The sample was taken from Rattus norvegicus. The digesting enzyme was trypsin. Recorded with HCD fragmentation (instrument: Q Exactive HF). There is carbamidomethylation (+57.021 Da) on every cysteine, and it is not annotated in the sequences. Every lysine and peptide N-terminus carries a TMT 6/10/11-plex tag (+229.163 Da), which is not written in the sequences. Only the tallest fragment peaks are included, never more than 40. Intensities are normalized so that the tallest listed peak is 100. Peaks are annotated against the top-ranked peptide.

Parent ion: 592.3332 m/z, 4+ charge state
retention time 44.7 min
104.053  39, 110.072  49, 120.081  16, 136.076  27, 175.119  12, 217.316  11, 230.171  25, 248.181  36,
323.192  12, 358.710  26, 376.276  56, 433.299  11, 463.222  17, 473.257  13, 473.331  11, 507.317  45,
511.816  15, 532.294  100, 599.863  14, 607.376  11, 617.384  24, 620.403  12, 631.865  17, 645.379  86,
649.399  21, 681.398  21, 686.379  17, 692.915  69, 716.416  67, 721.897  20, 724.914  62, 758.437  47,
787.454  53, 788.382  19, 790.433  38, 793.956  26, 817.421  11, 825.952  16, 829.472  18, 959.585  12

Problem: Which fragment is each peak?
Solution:
M immonium: 104.053
tag ion: 230.171
y(1): 376.276
y(2): 507.317
b(4): 532.294
y(8)-CH4SO^2: 599.863
a(5): 617.384
y(3): 620.403
y(8)^2: 631.865
b(5): 645.379
y(9)-CH4SO^2: 649.399
y(9)^2: 681.398
y(10)-CH4SO^2: 692.915
b(6): 716.416
y(10)^2: 724.914
y(11)-CH4SO^2: 758.437
b(7): 787.454
y(11)^2: 790.433
y(12)-CH4SO^2: 793.956
b(14)^2: 817.421
y(12)^2: 825.952
y(6): 959.585

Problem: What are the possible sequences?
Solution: SGTGIAAMSVM[Oxidation]RPELIMK
Match probability: 99%

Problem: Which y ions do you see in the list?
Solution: y1, y2, y3, y6, y8, y9, y10, y11 and y12.

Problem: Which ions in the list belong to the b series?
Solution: b4, b5, b6, b7 and b14.